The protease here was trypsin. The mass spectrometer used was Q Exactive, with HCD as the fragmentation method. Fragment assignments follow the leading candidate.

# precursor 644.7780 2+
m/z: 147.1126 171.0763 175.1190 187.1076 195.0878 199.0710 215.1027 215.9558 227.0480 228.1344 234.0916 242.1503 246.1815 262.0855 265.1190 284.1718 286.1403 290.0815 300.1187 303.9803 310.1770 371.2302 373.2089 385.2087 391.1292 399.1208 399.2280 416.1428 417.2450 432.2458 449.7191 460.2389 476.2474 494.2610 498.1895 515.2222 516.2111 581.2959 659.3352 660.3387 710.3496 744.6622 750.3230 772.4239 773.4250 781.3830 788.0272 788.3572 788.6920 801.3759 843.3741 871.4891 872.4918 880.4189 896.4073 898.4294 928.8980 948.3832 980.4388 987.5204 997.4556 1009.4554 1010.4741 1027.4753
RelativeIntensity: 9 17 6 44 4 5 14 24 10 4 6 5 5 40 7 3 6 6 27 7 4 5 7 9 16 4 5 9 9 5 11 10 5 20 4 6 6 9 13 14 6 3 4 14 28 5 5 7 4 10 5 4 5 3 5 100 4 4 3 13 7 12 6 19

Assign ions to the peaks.
898.4294 is y8; 262.0855 is b2; 494.2610 is y4; 1027.4753 is y9; 391.1292 is b3; 1009.4554 is y9-H2O; 449.7191 is y8++; 801.3759 is y7; 147.1126 is y1; 581.2959 is y5; 234.0916 is a2; 476.2474 is y4-H2O; 310.1770 is y2; 880.4189 is y8-H2O

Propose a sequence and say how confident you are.
TC[+57.0215]EPGYSPSYK
Confidence: 99%
Probably mixed in: DGQDVIAQSPEK/2 at m/z 643.81, with 373.2089 is y3; 416.1428 is b4; 460.2389 is y4; 659.3352 is y6; 772.4239 is y7; 871.4891 is y8